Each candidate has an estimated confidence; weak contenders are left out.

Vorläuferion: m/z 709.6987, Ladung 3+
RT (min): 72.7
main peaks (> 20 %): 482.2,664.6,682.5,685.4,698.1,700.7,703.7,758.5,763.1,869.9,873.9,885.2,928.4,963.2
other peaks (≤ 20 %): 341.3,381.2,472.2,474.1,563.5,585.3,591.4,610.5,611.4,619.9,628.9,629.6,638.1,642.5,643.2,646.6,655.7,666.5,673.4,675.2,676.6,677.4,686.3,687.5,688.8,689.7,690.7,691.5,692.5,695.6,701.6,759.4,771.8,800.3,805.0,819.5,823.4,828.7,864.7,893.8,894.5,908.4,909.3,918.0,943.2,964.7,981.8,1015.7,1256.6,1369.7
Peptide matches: {"IAGVMITNPNTSGIFETSFK": "99%"}
Mods: none | Elemental formula: C95H151N23O30S | Monoisotopic mass: 2126.0718 Da | Mass error: +1.2 ppm | Intensity explained: 50% | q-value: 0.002 | Observed mass: 2126.074 Da | Order not fixed by the main ion series: I1-V4, T7-N8, P9-S12, S18-K20
Assigned peaks: 381.2 is y(3)+; 482.2 is y(4)+; 611.4 is y(5)+; 928.4 is y(8)+; 664.6 is y(12)++; 771.8 is y(14)++; 828.7 is y(15)++; 893.8 is y(16)++; 341.3 is b(4)+; 472.2 is b(5)+; 585.3 is b(6)+; 800.3 is b(8)+; 1256.6 is b(13)+; 628.9 is b(13)++; 1369.7 is b(14)+; 685.4 is b(14)++; 823.4 is b(16)++; 873.9 is b(17)++; 819.5 is y(15)-H2O++; 885.2 is y(16)-H2O++; 591.4 is b(12)-H2O++; 619.9 is b(13)-H2O++; 908.4 is b(18)-H2O++; 758.5 is y(6)+ or b(15)++; 703.7 is p-H2O+++

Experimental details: The sample: organism: Lentimonas sp; material: cells; extract: soluble proteins, in-gel tryptic digest. The peptides come from proteins digested with trypsin. MS instrument: LTQ Orbitrap | fragmentation: CID. Low-resolution MS/MS; allow 0.5 m/z on fragment masses.